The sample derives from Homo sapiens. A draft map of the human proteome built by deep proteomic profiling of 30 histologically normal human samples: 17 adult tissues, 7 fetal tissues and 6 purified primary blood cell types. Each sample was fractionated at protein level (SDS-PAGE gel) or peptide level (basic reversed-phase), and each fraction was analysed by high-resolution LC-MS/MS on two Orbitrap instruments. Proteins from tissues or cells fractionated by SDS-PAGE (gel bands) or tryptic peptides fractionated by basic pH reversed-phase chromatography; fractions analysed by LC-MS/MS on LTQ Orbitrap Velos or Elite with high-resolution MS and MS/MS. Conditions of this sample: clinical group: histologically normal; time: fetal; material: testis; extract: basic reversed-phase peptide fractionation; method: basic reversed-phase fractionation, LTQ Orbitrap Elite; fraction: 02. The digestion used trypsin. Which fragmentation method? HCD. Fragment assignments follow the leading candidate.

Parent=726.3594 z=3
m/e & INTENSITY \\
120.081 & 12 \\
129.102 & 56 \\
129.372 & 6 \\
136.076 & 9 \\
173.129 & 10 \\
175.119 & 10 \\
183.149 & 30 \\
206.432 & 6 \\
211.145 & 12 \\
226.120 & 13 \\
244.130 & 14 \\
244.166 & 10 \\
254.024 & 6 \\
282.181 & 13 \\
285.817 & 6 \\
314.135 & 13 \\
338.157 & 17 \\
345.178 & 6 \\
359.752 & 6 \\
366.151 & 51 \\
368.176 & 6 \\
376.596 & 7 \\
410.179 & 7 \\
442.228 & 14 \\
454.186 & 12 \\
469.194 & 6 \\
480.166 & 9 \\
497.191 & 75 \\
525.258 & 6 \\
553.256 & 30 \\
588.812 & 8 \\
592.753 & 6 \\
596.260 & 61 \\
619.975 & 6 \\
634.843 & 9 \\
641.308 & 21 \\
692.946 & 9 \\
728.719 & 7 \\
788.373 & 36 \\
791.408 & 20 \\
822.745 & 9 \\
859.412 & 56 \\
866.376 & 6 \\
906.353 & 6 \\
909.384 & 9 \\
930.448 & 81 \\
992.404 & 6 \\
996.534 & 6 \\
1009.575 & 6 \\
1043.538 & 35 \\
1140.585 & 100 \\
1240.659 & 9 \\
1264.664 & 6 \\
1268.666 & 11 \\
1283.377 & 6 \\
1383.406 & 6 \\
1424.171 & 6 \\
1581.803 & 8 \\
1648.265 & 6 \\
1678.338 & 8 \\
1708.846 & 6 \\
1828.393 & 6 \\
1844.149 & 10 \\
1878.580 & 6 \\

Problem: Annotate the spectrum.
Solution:
  120.081 immonium F
  175.119 y1
  183.149 internal PL-CO
  211.145 internal PL
  244.130 internal DK
  282.181 internal PLA
  314.135 internal PTD
  338.157 b7-H2O²⁺
  345.178 internal TDK
  366.151 b4
  368.176 internal HMV
  442.228 internal PTDK
  469.194 a5
  497.191 b5
  596.260 b6
  634.843 y11²⁺
  641.308 y5
  788.373 y6
  791.408 y14²⁺
  859.412 y7
  909.384 b9
  930.448 y8
  1043.538 y9
  1140.585 y10
  1581.803 y14

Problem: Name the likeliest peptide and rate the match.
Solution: [Carbamyl]-GAGHMVPTDKPLAAFTMFSR
P(correct): 99%